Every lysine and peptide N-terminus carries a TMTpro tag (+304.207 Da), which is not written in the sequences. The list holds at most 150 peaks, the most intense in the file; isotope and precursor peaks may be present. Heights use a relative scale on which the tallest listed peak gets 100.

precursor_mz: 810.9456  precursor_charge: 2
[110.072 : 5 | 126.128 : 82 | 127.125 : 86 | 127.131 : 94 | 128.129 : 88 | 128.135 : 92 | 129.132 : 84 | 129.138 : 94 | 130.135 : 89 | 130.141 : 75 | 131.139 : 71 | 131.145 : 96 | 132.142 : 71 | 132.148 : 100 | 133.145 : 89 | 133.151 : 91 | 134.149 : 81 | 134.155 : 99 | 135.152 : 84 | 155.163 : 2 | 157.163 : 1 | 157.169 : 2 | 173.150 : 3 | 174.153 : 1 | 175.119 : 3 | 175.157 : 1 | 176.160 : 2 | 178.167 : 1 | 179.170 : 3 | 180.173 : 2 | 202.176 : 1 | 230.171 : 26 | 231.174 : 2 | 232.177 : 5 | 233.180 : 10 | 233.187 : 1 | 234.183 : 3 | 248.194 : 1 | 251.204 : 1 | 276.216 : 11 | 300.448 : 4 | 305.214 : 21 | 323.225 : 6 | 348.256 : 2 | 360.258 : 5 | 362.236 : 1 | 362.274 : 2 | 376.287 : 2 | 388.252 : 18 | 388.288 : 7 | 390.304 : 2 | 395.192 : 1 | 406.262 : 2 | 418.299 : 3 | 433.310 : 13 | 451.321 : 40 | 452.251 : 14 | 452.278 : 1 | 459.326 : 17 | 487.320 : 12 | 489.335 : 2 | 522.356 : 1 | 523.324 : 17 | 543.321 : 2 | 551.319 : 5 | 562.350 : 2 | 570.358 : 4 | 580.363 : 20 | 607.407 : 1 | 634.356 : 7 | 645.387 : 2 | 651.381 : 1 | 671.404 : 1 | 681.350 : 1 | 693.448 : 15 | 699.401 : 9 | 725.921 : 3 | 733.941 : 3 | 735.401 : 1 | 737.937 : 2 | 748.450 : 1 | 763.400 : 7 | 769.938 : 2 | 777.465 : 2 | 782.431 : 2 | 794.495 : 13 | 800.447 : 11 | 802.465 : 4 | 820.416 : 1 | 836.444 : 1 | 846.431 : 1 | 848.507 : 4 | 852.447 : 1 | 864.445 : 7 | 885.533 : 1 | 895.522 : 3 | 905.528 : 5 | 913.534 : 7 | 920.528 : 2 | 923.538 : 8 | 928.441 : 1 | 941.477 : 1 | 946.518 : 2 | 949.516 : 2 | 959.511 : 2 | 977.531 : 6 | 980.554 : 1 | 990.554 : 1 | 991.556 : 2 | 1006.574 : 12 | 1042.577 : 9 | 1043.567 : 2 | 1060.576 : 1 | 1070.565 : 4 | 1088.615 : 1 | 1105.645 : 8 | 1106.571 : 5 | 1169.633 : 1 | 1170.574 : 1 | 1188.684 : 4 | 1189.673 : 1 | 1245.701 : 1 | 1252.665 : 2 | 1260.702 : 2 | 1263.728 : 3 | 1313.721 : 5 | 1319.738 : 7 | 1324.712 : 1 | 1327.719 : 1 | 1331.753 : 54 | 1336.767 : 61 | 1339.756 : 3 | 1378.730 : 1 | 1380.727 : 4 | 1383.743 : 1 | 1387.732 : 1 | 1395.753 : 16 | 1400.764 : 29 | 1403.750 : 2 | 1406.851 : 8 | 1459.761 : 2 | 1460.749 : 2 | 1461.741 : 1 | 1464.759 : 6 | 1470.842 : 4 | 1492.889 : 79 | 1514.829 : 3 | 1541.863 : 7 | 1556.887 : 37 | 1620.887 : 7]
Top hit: M(ox)VM(ox)ETIEK
Est. probability: 0.99
Modified residues: oxidation on M1 and oxidation on M3
Chemical formula: C57[13C]14H123N11[15N]4O22S2
Explained intensity: 75%
Backbone bonds with an ion: 7 of 7
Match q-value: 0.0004
Protein: Splicing factor 3B subunit 1 (SF3B1, O75533)
Protein's organism: Homo sapiens
Precursor neutral mass: 1619.877 Da
Labelled peaks: 126.128 reporter ion; 127.125 reporter ion; 127.131 reporter ion; 128.129 reporter ion; 128.135 reporter ion; 129.132 reporter ion; 129.138 reporter ion; 130.135 reporter ion; 130.141 reporter ion; 131.139 reporter ion; 131.145 reporter ion; 132.142 reporter ion; 132.148 reporter ion; 133.145 reporter ion; 133.151 reporter ion; 134.149 reporter ion; 134.155 reporter ion; 135.152 reporter ion; 305.214 tag ion; 433.310 y1-H2O; 451.321 y1; 452.251 b1; 487.320 b2-CH4SO; 523.324 a2; 551.319 b2; 562.350 y2-H2O; 580.363 y2; 634.356 b3-CH4SO; 693.448 y3; 763.400 b4-CH4SO; 777.465 y4-NH3; 794.495 y4; 864.445 b5-CH4SO; 905.528 y5-H2O; 923.538 y5; 928.441 b5; 977.531 b6-CH4SO; 1006.574 y6-CH4SO; 1070.565 y6; 1105.645 y7-CH4SO; 1106.571 b7-CH4SO; 1169.633 y7; 1170.574 b7; 1620.887 p

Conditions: Biological source: Homo sapiens. The proteins underwent trypsin digestion. What were the spectra measured on? Q Exactive HF-X. Note that fragments of known charge are reported as if singly charged.